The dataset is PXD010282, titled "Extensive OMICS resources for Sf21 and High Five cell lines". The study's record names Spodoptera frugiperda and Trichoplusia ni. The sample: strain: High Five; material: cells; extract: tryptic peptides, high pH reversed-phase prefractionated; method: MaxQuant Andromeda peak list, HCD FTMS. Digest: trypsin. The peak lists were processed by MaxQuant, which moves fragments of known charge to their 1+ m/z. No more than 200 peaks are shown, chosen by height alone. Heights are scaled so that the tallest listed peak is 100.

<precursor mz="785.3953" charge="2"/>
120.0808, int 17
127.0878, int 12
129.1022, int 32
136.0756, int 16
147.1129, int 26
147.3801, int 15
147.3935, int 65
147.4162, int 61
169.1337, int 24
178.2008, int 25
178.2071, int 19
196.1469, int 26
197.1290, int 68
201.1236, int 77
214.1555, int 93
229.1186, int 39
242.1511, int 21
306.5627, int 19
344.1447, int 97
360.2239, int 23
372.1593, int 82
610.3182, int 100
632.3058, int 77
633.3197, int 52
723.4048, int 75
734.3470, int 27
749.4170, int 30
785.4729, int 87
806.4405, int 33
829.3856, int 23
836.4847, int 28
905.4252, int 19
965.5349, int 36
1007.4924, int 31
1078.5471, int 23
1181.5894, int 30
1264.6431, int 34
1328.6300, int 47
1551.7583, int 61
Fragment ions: 147.1129 is y1 | 360.2239 is y3 | 610.3182 is y5 | 723.4048 is y6 | 836.4847 is y7 | 965.5349 is y8 | 1181.5894 is y10 | 1328.6300 is y11 | 242.1511 is b2 | 129.1022 is y1-H2O | 1264.6431 is y11-CH4SO | 372.1593 is b3-NH3 | 829.3856 is b7-H2O | 214.1555 is a2 | 136.0756 is immonium Y
Best match: QIM(+15.99)DTEILSYNVK
Certainty: 0.99
Could also be: none
Calculated monoisotopic mass: 1568.7756 Da | Backbone bonds with an ion: 8 of 12 | Measured neutral mass: 1568.776 Da